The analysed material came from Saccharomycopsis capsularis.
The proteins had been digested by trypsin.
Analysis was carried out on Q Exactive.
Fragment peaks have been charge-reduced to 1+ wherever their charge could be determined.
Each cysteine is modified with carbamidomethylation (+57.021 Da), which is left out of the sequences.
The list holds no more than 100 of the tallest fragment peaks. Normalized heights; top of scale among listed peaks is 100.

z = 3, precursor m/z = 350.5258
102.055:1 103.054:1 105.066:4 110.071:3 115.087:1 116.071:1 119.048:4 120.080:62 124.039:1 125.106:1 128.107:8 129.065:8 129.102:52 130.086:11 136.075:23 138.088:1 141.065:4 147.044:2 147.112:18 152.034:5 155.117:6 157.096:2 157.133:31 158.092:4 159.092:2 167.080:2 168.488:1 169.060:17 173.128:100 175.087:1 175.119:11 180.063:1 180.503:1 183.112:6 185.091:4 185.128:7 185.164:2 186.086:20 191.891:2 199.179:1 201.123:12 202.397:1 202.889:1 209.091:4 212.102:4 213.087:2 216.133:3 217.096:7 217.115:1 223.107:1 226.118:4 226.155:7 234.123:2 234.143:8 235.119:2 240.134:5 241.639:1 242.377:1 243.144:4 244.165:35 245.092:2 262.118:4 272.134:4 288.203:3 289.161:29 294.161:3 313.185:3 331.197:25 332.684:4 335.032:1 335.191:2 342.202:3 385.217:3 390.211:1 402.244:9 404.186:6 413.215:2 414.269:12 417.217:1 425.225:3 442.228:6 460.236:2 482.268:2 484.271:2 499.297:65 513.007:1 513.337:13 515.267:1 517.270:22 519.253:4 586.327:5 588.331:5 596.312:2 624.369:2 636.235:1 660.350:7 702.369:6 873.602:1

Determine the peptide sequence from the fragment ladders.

Neutral mass 1048.556 Da (precursor m/z 350.5258, 3+).

y ladder, read from the C-terminal end, beginning with water plus a proton (19.018):
y1 147.112: +128.094 = K
y2 234.143: +87.031 = S
y3 331.197: +97.054 = P
y4 460.236: +129.039 = E
y5 588.331: +128.095 = K
y6 702.369: +114.038 = N
From the last y ion to the intact peptide (MH+): 347.19 = a gap (residues unknown)

These steps get as far as [347.19]NKEPSK, leaving the gaps open.

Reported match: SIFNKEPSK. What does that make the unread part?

Gap 347.19 -> SIF (347.185)
The peptide's calculated mass is 1048.555 Da.

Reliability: 0.99
Explained peaks:
y1 +K	147.112
y2 +S	234.143
y3 +P	331.197
y4 +E	460.236
y5 +K	588.331
y6 +N	702.369
y7^2 +F	425.225
b2 +SI	201.123
y1-H2O	129.102
y1-NH3	130.086
y2-H2O	216.133
y2-NH3	217.115
y3-H2O	313.185
y3-H2O^2	157.096
y4-H2O	442.228
b2-H2O	183.112
a2	173.128
internal FNK	390.211
internal FNKE	519.253
immonium E	102.055
immonium F	120.080